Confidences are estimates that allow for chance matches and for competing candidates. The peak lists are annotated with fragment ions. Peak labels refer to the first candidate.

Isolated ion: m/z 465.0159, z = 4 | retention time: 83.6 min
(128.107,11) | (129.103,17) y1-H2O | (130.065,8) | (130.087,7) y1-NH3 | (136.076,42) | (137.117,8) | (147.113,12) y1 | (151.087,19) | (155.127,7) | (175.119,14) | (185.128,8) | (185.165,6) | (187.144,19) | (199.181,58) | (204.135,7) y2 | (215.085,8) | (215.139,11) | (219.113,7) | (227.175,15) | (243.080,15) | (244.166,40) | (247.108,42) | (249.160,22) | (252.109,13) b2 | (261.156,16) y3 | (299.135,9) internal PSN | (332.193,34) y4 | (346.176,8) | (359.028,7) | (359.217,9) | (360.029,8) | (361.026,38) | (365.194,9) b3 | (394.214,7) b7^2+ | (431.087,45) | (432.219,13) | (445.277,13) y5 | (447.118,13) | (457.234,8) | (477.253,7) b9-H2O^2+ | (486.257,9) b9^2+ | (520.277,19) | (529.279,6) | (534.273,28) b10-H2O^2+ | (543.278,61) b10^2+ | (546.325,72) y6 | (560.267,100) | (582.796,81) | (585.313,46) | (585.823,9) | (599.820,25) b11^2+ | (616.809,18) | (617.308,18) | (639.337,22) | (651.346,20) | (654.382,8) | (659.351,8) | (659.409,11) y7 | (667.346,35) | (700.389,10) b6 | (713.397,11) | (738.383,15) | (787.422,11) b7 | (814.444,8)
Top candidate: NHIVHVSPSNLITIAGGK
Reliability: 99%
Other possibilities: none
Elemental formula: C82H137N25O24
Calculated monoisotopic mass: 1856.0268 Da
Mass error: +4.1 ppm
Taxon: Drosophila melanogaster
Measured neutral mass: 1856.034 Da
Residues the ladder does not order: N1-H2, V4-V6, P8-S9

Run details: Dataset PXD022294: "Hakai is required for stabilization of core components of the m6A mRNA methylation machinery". Species sampled: Drosophila melanogaster. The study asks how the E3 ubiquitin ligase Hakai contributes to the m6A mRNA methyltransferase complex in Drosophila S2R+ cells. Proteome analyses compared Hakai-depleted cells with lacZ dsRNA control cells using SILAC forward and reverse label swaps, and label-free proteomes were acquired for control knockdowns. Sample details: strain: S2R+; material: cells; silac mix: Hakai knockdown (heavy) vs lacZ control knockdown (light), forward. Enzymatic digestion was performed using trypsin. Fragment spectra were generated by HCD and measured on Q Exactive Plus.